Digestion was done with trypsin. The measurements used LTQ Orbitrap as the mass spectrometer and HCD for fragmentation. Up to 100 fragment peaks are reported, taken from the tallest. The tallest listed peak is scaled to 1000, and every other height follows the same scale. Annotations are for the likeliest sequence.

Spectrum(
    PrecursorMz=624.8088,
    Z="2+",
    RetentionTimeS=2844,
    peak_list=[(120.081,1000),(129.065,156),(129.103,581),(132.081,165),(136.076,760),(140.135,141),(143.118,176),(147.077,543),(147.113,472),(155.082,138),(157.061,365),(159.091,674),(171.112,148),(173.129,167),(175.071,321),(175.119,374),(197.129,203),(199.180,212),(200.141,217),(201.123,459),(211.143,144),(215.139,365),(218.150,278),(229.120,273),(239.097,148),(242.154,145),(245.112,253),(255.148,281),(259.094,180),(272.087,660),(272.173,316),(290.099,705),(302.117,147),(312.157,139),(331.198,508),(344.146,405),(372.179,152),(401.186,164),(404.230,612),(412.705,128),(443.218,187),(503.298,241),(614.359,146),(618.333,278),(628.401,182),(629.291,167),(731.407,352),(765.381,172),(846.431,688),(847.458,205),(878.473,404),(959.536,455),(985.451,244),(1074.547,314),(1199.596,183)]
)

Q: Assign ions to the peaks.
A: 147.113 (y1); 218.150 (y2); 404.230 (y3); 503.298 (y4); 731.407 (y6); 846.431 (y7); 1074.547 (y9); 175.071 (b2); 290.099 (b3); 129.103 (y1-H2O); 200.141 (y2-H2O); 201.123 (y2-NH3); 157.061 (b2-H2O); 272.087 (b3-H2O); 147.077 (a2); 229.120 (DL internal); 344.146 (DLD internal); 401.186 (DVW internal); 443.218 (DIDV internal); 159.091 (imm W)

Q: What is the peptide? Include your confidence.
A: SSDLDIDVWAK
Estimated confidence: secure

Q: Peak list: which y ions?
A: y1, y2, y3, y4, y6, y7 and y9.

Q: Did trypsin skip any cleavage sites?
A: No missed cleavages.

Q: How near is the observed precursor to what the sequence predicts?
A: Calculated m/z 624.8090 implies an error of -0.3 ppm.

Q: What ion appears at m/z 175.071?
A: The identity of the m/z 175.071 peak is b2: the first 2 residues (SS), charge 1+.